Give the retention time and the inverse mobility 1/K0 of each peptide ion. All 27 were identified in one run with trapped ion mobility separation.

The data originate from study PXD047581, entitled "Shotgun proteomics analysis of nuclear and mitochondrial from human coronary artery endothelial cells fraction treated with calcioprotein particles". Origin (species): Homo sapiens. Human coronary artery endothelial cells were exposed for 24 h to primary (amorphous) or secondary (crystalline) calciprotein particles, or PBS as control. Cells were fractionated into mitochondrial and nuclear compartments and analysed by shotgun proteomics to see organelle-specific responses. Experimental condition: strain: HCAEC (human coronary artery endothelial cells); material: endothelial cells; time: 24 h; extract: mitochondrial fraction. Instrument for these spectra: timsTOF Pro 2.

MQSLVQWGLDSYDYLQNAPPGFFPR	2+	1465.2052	52.4	1.419
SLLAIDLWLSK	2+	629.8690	50.7	0.925
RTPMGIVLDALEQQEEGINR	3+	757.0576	46.5	0.916
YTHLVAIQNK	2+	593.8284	12.2	0.913
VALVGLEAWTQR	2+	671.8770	40.5	1.020
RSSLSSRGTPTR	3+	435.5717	8.0	0.794
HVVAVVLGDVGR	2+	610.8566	24.6	0.929
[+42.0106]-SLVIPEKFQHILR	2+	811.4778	42.6	1.114
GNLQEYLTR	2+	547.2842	21.7	0.860
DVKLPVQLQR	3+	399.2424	26.5	0.763
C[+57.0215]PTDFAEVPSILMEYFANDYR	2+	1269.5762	53.8	1.292
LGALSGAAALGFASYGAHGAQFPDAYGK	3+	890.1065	43.1	1.006
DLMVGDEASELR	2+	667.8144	29.2	0.957
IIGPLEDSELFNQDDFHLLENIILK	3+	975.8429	53.5	1.115
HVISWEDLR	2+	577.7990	25.5	0.908
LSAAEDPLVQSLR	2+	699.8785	33.0	0.973
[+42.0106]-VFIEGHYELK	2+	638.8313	18.1	0.949
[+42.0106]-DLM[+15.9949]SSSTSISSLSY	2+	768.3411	44.3	1.017
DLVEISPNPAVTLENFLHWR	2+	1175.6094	53.2	1.302
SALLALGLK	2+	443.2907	34.1	0.802
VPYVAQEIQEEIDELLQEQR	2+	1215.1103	53.3	1.276
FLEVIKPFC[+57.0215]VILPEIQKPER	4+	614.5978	48.2	0.917
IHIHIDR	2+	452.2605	9.6	0.802
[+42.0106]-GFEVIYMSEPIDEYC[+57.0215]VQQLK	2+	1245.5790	51.6	1.341
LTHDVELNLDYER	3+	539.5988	25.2	0.803
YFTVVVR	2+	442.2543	23.7	0.797
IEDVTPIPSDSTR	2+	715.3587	21.9	0.978